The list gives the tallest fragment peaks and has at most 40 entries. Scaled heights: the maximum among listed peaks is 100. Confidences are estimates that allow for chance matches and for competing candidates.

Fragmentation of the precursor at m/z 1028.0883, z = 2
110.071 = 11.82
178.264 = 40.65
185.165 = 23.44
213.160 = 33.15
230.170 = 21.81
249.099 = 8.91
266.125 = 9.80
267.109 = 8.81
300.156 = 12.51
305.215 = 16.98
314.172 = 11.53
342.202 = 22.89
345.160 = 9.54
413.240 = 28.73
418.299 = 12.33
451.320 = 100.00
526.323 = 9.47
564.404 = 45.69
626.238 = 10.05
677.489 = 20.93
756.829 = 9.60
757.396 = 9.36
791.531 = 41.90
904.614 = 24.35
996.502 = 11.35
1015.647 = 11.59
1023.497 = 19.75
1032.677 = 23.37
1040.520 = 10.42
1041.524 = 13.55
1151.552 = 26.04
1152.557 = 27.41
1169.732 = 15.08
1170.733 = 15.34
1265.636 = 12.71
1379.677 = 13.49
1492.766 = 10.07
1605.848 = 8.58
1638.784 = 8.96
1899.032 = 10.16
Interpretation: LVEALC[+57.0215]AEHQINLIK[+304.2071]
Probability: 99%
Modified residues: carbamidomethylation on C6 and a TMTpro tag on K15 | Chemical formula: C85[13C]7H156N22[15N]2O26S | Calculated monoisotopic mass: 2054.1519 Da | Precursor mass error: +4.9 ppm | Explained intensity: 75% | Bonds covered: 12 of 14 | Organism: Mus musculus | Precursor neutral mass: 2054.162 Da
Peak annotations:
* 110.07 = immonium H
* 185.17 = a2+
* 213.16 = b2+
* 249.10 = EH-H2O internal
* 266.13 = HQ internal
* 267.11 = EH internal
* 300.16 = VEA internal
* 305.22 = cleaved tag
* 314.17 = EAL internal
* 342.20 = b3+
* 345.16 = ALC[+57.0215] internal
* 413.24 = b4+
* 451.32 = y1+
* 526.32 = b5+
* 564.40 = y2+
* 677.49 = y3+
* 757.40 = b7+
* 791.53 = y4+
* 904.61 = y5+
* 1015.65 = y6-NH3+
* 1023.50 = b9+
* 1032.68 = y6+
* 1151.55 = b10+
* 1152.56 = b10+ 13C
* 1169.73 = y7+
* 1170.73 = y7+ 13C

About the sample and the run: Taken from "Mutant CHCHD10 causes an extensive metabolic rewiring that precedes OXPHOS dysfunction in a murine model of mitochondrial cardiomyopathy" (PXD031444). Derived from Mus musculus. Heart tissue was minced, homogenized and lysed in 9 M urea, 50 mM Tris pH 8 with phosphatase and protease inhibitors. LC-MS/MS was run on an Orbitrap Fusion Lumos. Sample conditions: material: heart. Enzymatic digestion was performed using trypsin. Fragmentation by HCD; spectra measured on Orbitrap Fusion Lumos.